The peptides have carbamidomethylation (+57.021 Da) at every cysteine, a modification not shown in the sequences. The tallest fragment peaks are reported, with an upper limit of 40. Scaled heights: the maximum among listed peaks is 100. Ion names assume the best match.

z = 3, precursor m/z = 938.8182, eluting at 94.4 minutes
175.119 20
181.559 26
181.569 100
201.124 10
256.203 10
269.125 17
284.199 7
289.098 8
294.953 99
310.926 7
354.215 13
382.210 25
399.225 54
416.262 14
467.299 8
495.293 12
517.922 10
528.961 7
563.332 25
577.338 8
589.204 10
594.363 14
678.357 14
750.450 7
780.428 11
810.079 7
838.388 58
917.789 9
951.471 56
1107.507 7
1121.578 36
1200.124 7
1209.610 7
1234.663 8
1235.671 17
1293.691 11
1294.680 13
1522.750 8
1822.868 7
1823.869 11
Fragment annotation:
- 175.119: y1
- 416.262: y4
- 563.332: y5
- 678.357: y6
- 838.388: y7
- 951.471: y8
- 1121.578: y9
- 1234.663: y10
- 1522.750: y12
- 1822.868: y15
- 399.225: b3
- 780.428: b7
- 201.124: a2
- 256.203: internal LK[+42.0106]-CO
- 269.125: internal PGN
- 284.199: internal LK[+42.0106]
- 289.098: internal CQ
- 382.210: internal PGNL
- 495.293: internal PGNLL
- 594.363: internal PGNLLV
- 1823.869: y15 iso1
Peptide candidates:
1. DLK[+42.0106]PGNLLVNADCQLK[+42.0106]ICDFGLAR - 90%
Molecular formula: C122H200N34O38S2 | Monoisotopic mass: 2813.4204 Da | Precursor error: +4.4 ppm | Explained intensity: 53% | Bond coverage: 12 of 23 | Source protein: Mitogen-activated protein kinase SLT2/MPK1 (SLT2, Q00772) | Species: Saccharomyces cerevisiae | Observed mass: 2813.433 Da | Residues whose order the peaks leave open: D1-K3, P4-L7, L8-V9, N10-D12, C13-Q14, G21-A23

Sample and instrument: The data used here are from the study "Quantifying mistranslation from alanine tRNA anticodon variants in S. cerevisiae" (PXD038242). Origin (species): Saccharomyces cerevisiae. Enzymatic digestion was performed using trypsin. Acquisition details: instrument Orbitrap Eclipse, fragmentation HCD.